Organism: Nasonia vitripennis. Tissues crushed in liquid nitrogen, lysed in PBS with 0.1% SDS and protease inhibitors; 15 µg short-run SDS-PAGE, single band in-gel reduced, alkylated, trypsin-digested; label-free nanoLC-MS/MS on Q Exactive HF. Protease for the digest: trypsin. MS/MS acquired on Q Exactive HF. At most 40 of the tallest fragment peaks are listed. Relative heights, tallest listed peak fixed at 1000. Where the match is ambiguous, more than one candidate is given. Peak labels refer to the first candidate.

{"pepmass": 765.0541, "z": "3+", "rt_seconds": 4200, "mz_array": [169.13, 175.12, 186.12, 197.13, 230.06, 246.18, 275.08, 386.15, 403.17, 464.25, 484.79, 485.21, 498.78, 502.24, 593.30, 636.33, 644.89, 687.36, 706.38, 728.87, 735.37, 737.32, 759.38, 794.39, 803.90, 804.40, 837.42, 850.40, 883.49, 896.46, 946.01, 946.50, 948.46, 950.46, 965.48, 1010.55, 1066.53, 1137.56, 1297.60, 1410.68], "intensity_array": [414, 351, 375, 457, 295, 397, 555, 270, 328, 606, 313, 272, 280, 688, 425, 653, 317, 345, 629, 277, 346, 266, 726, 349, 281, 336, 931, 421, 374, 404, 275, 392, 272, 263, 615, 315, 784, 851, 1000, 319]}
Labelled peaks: 246.18 is y2 | 464.25 is y4 | 593.30 is y5 | 706.38 is y6 | 837.42 is y7 | 965.48 is y8 | 1066.53 is y9 | 1137.56 is y10 | 1297.60 is y11 | 1410.68 is y12 | 803.90 is y14^2 | 896.46 is y16^2 | 946.01 is y17^2 | 275.08 is b2 | 403.17 is b3 | 502.24 is b4 | 687.36 is b6 | 883.49 is b8 | 498.78 is b9^2 | 728.87 is b13^2 | 794.39 is b14^2 | 948.46 is y8-NH3 | 386.15 is b3-NH3 | 485.21 is b4-NH3 | 950.46 is b17-NH3^2 | 759.38 is precursor-NH3^3 | 169.13 is internal-PV-CO | 186.12 is internal-GK | 197.13 is internal-PV | 804.40 is y14^2 M+1
Top candidate: C[Carbamidomethyl]NKVGKPVIC[Carbamidomethyl]ATQMLESMVK [99%]
Molecular formula: C96H169N27O29S4 | Precursor neutral mass: 2292.140 Da